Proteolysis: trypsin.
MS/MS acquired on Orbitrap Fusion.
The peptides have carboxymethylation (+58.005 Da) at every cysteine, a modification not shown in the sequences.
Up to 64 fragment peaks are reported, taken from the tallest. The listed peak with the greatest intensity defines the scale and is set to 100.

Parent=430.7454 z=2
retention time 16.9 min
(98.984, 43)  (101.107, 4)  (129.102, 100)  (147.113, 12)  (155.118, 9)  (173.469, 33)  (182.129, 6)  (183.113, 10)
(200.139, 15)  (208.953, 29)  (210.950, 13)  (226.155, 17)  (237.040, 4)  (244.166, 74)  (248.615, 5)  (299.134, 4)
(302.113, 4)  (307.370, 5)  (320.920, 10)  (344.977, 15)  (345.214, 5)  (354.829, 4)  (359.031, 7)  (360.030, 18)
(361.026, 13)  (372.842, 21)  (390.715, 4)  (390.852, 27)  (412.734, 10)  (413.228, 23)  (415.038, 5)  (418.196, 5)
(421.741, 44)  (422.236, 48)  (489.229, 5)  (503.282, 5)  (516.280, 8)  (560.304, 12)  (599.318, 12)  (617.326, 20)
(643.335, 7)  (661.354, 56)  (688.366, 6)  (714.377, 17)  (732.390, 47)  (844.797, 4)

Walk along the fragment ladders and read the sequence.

Precursor record: m/z 430.7454 | charge 2+ | neutral mass 859.476 Da.

Series: y; read from: C-terminus; start: water plus a proton (19.018):
y1 147.113: +128.095 = K
y2 244.166: +97.053 = P
y3 345.214: +101.048 = T
y5 503.282: +158.068 = tentatively A + S, or G + T, order unknown
y6 560.304: +57.022 = G
y7 661.354: +101.050 = T
y8 732.390: +71.036 = A
From the last y ion to the whole peptide (MH+): 128.09 = K

b-ion series, N-terminus onward, starting at 1.007 (a proton):
b2 200.139: +199.132 = tentatively A + K, order unknown
b(n) 516.280: +316.141 = a stretch that the mass alone does not identify
b(n) 617.326: +101.046 = T
b(n) 714.377: +97.051 = P
Gap from the last b ion to MH+ - H2O: 128.10 = K

Combined: KATG[158.068]TPK. These steps give only the mass of each gap.

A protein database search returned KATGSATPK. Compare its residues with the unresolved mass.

158.068 Da is SA, whose residues add up to 158.069.
The peptide's calculated mass is 859.476 Da.

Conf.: 0.99
Assigned peaks:
147.113 y1 +K
244.166 y2 +P
345.214 y3 +T
503.282 y5 +SA
560.304 y6 +G
661.354 y7 +T
732.390 y8 +A
200.139 b2 +KA
516.280 b6
617.326 b7 +T
714.377 b8 +P
129.102 y1-H2O
226.155 y2-H2O
182.129 b2-H2O
183.113 b2-NH3
599.318 b7-H2O
101.107 a1
421.741 precursor-H2O++
422.236 precursor-NH3++